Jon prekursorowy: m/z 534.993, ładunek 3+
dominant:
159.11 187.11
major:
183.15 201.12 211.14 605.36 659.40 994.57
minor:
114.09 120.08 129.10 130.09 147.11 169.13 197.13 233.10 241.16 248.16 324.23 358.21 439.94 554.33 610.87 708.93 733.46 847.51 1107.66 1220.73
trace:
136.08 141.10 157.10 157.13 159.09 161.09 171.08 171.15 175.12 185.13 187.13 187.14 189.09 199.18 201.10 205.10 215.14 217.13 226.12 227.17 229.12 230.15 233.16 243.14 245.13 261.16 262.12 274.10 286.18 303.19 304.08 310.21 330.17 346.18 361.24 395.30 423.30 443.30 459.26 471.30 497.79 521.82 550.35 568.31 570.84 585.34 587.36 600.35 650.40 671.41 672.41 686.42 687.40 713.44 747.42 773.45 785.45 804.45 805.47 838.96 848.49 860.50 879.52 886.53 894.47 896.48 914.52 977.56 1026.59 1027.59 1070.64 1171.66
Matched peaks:
147.11: y1 +K
248.16: y2 +T
361.24: y3 +I
605.36: y5 +PF
303.19: y5^2
733.46: y6 +K
847.51: y7 +N
994.57: y8 +F
497.79: y8^2
1107.66: y9 +L
554.33: y9^2
1220.73: y10 +L
610.87: y10^2
659.40: y11^2 +P
439.94: y11^3
708.93: y12^2 +V
187.11: b2 +SV
286.18: b3 +V
129.10: y1-H2O
130.09: y1-NH3
230.15: y2-H2O
587.36: y5-H2O
650.40: y11-H2O^2
159.11: a2
169.13: int VP-CO
183.15: int PL-CO
197.13: int VP
199.18: int LL-CO
211.14: int PL
215.14: int IT
217.13: int PF-CO
227.17: int LL
233.16: int LF-CO
243.14: int NK
245.13: int PF
261.16: int LF
262.12: int FN
310.21: int VPL
324.23: int PLL
358.21: int PFI
423.30: int VPLL
459.26: int PFIT
471.30: int PLLF
585.34: int PLLFN
713.44: int PLLFNK
120.08: immonium F
Peptide candidates:
#1 SVVPLLFNKPFITK (99%)
Mods: none
Molecular formula: C79H127N17O18
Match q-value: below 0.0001
Source protein: dolichyl-phosphate beta-glucosyltransferase (SAMN05192540_2362, A0A1H4PSU6)
Observed mass: 1601.957 Da

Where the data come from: The biological material was derived from Maribacter sp. MAR_2009_72. Recorded for this sample: strain: MAR_2009_72 (DSM 29384); material: cells; medium: HaHa_100V with 0.3 g/L casamino acids; treatment: galactose; dose: 2 g/L; time: harvest at OD600 0.25. Protein digestion was performed with trypsin. Instrument: Q Exactive HF, HCD.